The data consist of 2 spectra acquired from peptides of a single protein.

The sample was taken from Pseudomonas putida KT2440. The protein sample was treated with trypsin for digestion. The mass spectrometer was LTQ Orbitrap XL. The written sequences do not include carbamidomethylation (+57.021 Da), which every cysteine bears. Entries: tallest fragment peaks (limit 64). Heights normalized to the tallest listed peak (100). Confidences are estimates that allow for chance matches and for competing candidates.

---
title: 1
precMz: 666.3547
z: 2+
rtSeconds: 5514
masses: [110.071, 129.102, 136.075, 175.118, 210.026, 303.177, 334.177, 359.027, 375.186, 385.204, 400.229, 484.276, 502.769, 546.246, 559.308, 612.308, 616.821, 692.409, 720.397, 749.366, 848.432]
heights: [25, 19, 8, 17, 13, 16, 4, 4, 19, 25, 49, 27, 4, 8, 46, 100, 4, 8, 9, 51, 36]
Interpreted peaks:
m/z 110.071: imm. H
m/z 175.118: y(1)
m/z 375.186: y(7)++
m/z 385.204: b(4)
m/z 400.229: y(4)
m/z 484.276: b(5)
m/z 502.769: y(10)++
m/z 559.308: y(11)++
m/z 612.308: y(6)
m/z 616.821: y(12)++
m/z 692.409: a(7)
m/z 720.397: b(7)
m/z 749.366: y(7)
m/z 848.432: y(8)
Candidate sequences: {"VDLGVVHPDAPGR": 0.99}

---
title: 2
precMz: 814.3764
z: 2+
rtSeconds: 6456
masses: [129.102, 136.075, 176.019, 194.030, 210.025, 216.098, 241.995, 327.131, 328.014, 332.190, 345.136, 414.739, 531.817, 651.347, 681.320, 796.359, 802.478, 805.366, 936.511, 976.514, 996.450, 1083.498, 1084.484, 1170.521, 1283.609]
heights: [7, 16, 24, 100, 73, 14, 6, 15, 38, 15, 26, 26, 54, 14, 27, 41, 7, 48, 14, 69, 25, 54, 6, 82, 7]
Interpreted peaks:
m/z 129.102: y(1)-H2O
m/z 136.075: imm. Y
m/z 216.098: b(2)
m/z 327.131: b(3)-H2O
m/z 332.190: y(4)
m/z 345.136: b(3)
m/z 681.320: y(7)
m/z 796.359: y(8)
m/z 805.366: precursor-H2O++
m/z 996.450: y(10)
m/z 1083.498: y(11)
m/z 1170.521: y(12)
m/z 1283.609: y(13)
Candidate sequences: {"QSELSSSLDGYEGGAK": 0.99}

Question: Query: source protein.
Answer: DNA helicase-related protein (PP_3691, Q88GN0).